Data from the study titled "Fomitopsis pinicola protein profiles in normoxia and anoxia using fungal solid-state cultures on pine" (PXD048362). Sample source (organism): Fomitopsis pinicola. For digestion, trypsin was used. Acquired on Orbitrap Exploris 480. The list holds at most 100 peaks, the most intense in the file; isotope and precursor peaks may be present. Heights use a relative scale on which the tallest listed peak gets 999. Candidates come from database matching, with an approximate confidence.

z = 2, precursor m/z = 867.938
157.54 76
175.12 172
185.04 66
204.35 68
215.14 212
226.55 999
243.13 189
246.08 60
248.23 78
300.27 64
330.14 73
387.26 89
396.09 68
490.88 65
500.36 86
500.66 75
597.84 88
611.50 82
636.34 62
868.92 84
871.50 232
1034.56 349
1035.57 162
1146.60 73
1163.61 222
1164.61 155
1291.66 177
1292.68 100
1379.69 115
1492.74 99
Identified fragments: 175.12 y1+ | 387.26 y3+ | 500.36 y4+ | 871.50 y7+ | 1034.56 y8+ | 1163.61 y9+ | 1291.66 y10+ | 1492.74 y12+ | 243.13 b2+ | 1146.60 y9-NH3+ | 215.14 a2+ | 330.14 internal-NSQ | 1035.57 y8+ 13C | 1164.61 y9+ 13C
Proposed sequence: LENSQEYNEQILVR
Confidence: firm
Elemental formula: C74H119N21O27 | Calculated mass: 1733.8584 Da | Intensity explained: 52% | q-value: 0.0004 | Order not fixed by the main ion series: L1-E2, N3-S4, N8-Q10, L12-V13